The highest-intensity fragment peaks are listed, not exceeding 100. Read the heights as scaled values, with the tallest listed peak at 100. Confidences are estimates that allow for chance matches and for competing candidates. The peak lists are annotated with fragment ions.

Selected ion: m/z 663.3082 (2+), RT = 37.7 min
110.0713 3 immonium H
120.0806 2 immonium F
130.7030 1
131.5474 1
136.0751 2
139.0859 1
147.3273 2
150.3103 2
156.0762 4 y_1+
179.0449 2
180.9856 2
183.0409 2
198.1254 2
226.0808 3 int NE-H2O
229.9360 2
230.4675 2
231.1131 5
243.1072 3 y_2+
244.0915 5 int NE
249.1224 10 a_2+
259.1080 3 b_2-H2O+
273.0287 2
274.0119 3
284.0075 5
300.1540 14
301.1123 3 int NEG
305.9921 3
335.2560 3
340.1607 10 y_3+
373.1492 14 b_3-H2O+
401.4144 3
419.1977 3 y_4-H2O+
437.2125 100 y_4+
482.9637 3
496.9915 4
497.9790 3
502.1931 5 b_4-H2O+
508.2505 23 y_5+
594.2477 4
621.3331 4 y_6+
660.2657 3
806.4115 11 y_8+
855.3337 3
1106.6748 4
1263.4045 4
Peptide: EFNEGQIAPPSH 0.99
PTMs: none
Molecular formula: C58H84N16O20
Theoretical neutral mass: 1324.6048 Da
Matched intensity: 70%
Cleavages seen: 7 of 11
Source protein: Tumor protein 63 (TP63, Q9H3D4)
Location: 252-263
Species: Homo sapiens
Residues the ladder does not order: E1-E4, G5-Q6

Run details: Sample origin: Homo sapiens. Fragmentation | HCD.